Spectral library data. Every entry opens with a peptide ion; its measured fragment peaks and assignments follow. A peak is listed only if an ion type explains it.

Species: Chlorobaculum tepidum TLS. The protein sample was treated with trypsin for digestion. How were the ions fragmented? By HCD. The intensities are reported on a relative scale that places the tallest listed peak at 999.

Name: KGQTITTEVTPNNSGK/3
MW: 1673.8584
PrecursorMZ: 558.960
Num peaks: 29
185.092 185 TT-H2O internal
201.123 81 VT internal
203.102 38 TT internal
212.103 44 PN internal
213.087 141 TE-H2O internal
231.098 55 TE internal
308.656 284 y6^2
326.145 54 PNN internal
359.181 86 y7^2
405.208 48 y4
412.219 44 VTPN internal
519.253 143 y5
528.314 124 b5
530.287 68 b10^2
553.287 43 precursor-NH3^3
598.296 46 y6-H2O
599.279 68 y6-NH3
611.354 83 b6-H2O
616.305 999 y6
629.361 94 b6
699.344 76 y7-H2O
700.332 57 y7-NH3
712.402 67 b7-H2O
717.353 512 y7
730.411 127 b7
816.424 128 y8
841.440 67 b8-H2O
859.453 430 b8
958.522 147 b9
Reliability: secure

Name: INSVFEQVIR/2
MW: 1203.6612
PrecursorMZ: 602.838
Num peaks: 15
200.139 65 a2
211.108 76 b2-NH3
228.134 255 b2
288.204 72 y2
297.155 232 b3-H2O
315.167 196 b3
357.177 62 EQV internal
387.272 59 y3
515.331 161 y4
644.373 258 y5
791.442 999 y6
890.510 319 y7
959.537 64 y8-H2O
977.541 714 y8
1091.583 255 y9
Reliability: secure

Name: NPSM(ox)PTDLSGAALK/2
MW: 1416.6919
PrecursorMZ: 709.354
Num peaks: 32
184.108 87 a2
185.128 52 AL internal
195.076 119 b2-NH3
212.103 242 b2
235.074 49 SM(ox) internal
260.197 96 y2
281.124 178 b3-H2O
282.108 68 b3-NH3
299.135 68 b3
314.135 91 PTD internal
331.234 73 y3
402.271 30 y4
427.218 53 PTDL internal
428.160 115 b4-H2O
429.144 42 b4-NH3
446.170 55 b4
459.293 76 y5
486.772 108 y10^2
546.325 140 y6
560.289 42 y11^2
620.331 39 y13-CH4SO^2
652.331 67 y13^2
659.409 123 y7
677.351 70 precursor-CH4SO^2
774.435 101 y8
875.482 101 y9
954.525 66 y10-H2O
972.536 999 y10
1055.573 137 y11-CH4SO
1119.571 112 y11
1142.605 100 y12-CH4SO
1206.602 67 y12
Reliability: secure

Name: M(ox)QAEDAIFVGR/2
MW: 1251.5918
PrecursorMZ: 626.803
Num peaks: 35
212.103 108 b2-CH4SO
215.114 35 y2-NH3
232.140 213 y2
248.104 41 a2
258.091 31 b2-H2O
259.075 137 b2-NH3
276.102 314 b2
283.140 98 b3-CH4SO
300.156 22 DAI internal
314.183 24 y3-NH3
316.114 34 AED internal
329.129 23 b3-H2O
330.112 24 b3-NH3
331.209 121 y3
347.139 196 b3
387.151 19 AEDA internal
447.224 17 DAIF internal
461.252 30 y4-NH3
476.182 27 b4
478.277 419 y4
544.281 41 y10-H2O^2
563.210 17 a5
591.210 20 b5
591.362 209 y5
594.804 27 precursor-CH4SO^2
662.246 29 b6
662.398 457 y6
777.425 420 y7
888.457 89 y8-H2O
906.467 653 y8
959.494 28 y9-H2O
977.504 999 y9
1087.554 31 y10-H2O
1088.536 161 y10-NH3
1105.562 98 y10
Reliability: secure

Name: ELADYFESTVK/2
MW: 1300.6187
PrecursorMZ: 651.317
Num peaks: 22
215.139 999 a2
225.124 160 b2-H2O
243.134 314 b2
246.181 89 y2
296.161 118 b3-H2O
346.140 101 FES-H2O internal
347.229 87 y3
350.135 56 ADY internal
364.151 43 FES internal
411.188 240 b4-H2O
426.167 37 DYF internal
434.261 274 y4
440.183 39 YFE internal
545.293 83 y5-H2O
555.209 39 DYFE internal
563.304 328 y5
574.252 37 b5-H2O
710.372 580 y6
873.436 441 y7
988.461 410 y8
1041.487 60 y9-H2O
1059.499 605 y9
Reliability: secure